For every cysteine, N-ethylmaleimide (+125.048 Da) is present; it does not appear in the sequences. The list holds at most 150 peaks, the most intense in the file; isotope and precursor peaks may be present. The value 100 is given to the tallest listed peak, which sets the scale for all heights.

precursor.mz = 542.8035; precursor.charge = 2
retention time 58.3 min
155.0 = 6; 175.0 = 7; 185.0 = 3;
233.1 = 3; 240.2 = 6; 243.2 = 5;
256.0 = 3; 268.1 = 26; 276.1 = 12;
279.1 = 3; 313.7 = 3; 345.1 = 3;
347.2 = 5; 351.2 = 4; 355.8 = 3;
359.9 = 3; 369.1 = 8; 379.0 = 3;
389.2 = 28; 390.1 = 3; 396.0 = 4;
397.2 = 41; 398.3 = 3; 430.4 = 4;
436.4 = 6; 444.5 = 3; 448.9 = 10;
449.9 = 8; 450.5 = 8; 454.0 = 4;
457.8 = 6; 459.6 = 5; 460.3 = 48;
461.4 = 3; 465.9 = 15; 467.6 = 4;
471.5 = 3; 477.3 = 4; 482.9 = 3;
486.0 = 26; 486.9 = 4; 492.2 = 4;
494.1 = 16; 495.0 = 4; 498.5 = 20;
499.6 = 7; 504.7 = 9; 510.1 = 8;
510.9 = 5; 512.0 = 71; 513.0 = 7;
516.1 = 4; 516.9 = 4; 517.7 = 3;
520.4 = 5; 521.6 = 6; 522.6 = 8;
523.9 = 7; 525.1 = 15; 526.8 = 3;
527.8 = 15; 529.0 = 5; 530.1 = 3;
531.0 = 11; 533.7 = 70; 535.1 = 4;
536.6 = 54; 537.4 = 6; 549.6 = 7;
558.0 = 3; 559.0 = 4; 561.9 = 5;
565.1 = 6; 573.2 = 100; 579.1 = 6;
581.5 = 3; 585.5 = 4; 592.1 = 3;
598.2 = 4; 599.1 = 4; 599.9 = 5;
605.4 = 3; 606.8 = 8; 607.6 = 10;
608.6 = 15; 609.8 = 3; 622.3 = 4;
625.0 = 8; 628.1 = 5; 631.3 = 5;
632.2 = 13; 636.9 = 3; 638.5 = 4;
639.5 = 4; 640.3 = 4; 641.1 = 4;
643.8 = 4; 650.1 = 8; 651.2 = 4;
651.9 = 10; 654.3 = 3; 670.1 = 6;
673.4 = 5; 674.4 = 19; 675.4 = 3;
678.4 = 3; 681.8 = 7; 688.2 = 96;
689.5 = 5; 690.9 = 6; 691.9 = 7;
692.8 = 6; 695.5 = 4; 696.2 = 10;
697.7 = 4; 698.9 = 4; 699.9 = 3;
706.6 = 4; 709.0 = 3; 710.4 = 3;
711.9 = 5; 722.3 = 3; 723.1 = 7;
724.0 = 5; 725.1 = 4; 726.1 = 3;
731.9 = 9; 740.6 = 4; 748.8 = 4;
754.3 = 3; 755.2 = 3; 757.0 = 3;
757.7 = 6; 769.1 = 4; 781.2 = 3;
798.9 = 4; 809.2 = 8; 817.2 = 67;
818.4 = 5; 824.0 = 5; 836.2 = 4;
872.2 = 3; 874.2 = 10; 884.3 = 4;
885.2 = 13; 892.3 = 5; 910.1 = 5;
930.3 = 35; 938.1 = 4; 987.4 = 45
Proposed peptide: PGLEDLALTR, very high
Monoisotopic mass: 1083.5924 Da
Error: +0.0 ppm
Share of listed intensity explained: 48%
Cleavages seen: 9 of 9
Neutral mass: 1083.592 Da
Explained peaks: 175.0 y1 +R; 276.1 y2 +T; 389.2 y3 +L; 460.3 y4 +A; 573.2 y5 +L; 688.2 y6 +D; 817.2 y7 +E; 930.3 y8 +L; 465.9 y8(2+); 987.4 y9 +G; 155.0 b2 +PG; 268.1 b3 +L; 397.2 b4 +E; 512.0 b5 +D; 696.2 b7 +LA; 494.1 b5-18 or y9(2+); 533.7 p-18(2+); 390.1 y3 13C; 398.3 b4 13C; 461.4 y4 13C; 513.0 b5 13C; 818.4 y7 13C

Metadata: Peptides were produced with trypsin as the protease. The measurements used Orbitrap Fusion Lumos as the mass spectrometer and CID for fragmentation. Fragment m/z values are accurate only to about 0.5.